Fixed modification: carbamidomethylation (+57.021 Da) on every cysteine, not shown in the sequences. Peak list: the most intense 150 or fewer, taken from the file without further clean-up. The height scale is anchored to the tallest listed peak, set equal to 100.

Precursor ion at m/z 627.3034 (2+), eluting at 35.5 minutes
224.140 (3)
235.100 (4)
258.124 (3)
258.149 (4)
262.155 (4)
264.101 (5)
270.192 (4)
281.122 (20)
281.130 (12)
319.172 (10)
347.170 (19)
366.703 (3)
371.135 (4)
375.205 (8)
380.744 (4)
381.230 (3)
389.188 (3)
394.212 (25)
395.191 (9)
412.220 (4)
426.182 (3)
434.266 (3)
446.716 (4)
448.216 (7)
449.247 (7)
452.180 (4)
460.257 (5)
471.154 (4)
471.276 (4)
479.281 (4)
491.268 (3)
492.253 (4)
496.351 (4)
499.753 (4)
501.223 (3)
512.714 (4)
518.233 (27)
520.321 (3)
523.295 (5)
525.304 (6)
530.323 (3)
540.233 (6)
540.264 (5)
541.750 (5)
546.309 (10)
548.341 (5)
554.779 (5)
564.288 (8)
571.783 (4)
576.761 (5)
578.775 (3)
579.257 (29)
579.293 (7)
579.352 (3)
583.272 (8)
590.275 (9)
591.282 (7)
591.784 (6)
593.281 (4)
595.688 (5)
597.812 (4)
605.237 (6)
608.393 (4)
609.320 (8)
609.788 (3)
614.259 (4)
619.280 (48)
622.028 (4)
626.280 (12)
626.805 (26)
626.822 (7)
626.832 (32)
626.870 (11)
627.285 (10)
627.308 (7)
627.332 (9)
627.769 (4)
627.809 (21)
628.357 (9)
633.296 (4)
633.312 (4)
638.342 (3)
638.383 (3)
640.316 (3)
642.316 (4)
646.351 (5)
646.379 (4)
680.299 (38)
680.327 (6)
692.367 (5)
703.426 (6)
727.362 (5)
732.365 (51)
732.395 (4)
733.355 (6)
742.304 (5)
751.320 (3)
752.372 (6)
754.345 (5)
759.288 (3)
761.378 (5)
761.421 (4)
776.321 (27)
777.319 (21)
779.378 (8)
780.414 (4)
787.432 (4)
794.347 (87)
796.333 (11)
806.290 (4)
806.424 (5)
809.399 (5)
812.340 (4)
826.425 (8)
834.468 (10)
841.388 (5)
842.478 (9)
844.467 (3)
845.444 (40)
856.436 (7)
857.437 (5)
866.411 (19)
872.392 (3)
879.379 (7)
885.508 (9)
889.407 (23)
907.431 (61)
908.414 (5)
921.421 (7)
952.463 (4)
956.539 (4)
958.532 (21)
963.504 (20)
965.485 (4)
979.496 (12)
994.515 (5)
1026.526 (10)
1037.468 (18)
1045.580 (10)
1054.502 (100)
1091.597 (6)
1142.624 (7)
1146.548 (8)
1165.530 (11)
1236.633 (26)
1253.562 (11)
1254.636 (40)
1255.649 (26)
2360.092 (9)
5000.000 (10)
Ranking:
1) AQFLNTMEGSR (near certain, 99%)
PTMs: none; Formula: C52H84N16O18S; Calculated mass: 1252.5870 Da; Mass error: +4.2 ppm; Explained intensity: 26%; Bond coverage: 8 of 10; Observed mass: 1252.592 Da; Residues the ladder does not order: A1-Q2, S10-R11
Interpreted peaks: 262.16 is y(2) +SR | 319.17 is y(3) +G | 448.22 is y(4) +E | 579.26 is y(5) +M | 680.30 is y(6) +T | 794.35 is y(7) +N | 907.43 is y(8) +L | 1054.50 is y(9) +F | 347.17 is b(3) +AQF | 460.26 is b(4) +L | 281.13 is y(5)-H2O++ | 1037.47 is y(9)-NH3 | 1165.53 is y(10)-NH3 | 583.27 is y(10)-NH3++ | 375.21 is internal FLN

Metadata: Organism of origin: Adineta vaga. Conditions of this sample: material: whole animal soluble protein extract. Digestion of the proteins employed trypsin. Mass spectrometer used: timsTOF Pro.